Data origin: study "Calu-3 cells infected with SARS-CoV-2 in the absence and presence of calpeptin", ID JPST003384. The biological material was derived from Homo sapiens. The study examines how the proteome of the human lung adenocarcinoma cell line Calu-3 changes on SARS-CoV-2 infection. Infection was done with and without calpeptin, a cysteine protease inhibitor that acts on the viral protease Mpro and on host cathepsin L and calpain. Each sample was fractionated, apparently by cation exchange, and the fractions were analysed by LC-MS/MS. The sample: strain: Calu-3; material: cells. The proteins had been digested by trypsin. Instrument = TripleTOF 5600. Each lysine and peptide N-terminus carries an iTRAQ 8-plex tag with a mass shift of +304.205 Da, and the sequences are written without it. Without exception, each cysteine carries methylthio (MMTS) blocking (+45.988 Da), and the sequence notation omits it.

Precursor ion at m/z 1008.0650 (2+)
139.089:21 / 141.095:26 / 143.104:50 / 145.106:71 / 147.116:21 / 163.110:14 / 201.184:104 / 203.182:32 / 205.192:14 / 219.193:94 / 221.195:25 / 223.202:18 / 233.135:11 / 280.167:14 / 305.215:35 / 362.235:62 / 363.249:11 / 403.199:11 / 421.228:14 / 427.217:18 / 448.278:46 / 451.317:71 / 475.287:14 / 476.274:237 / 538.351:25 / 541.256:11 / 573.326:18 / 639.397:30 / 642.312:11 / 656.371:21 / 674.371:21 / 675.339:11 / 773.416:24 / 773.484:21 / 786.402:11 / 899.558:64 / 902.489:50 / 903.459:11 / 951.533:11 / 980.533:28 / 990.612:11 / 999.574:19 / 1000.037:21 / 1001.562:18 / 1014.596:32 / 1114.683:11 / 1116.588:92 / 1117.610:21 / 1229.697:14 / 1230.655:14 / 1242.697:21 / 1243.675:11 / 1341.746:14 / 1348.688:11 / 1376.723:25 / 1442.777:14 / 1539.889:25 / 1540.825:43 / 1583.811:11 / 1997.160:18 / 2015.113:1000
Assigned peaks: 451.317 -> y1+ +K, 538.351 -> y2+ +S, 639.397 -> y3+ +T, 899.558 -> y5+ +LF, 1014.596 -> y6+ +D, 1242.697 -> y8+ +EV, 1341.746 -> y9+ +V, 1442.777 -> y10+ +T, 362.235 -> b1+ +G, 476.274 -> b2+ +N, 573.326 -> b3+ +P, 674.371 -> b4+ +T, 902.489 -> b6+ +VE, 1001.562 -> b7+ +V, 1116.588 -> b8+ +D, 1376.723 -> b10+ +LF, 656.371 -> b4-H2O+, 448.278 -> a2+, 427.217 -> int. PTVE, 305.215 -> cleaved tag
Match: GNPTVEVDLFTSK
Assignment confidence: 99%
Could also be: nothing close
Theoretical neutral mass: 2014.1196 Da | Bonds covered: 11 of 12 | Source protein: Alpha-enolase (ENO1, P06733) | Protein's organism: Homo sapiens | Neutral mass: 2014.115 Da | Stretches of unproven order: L9-F10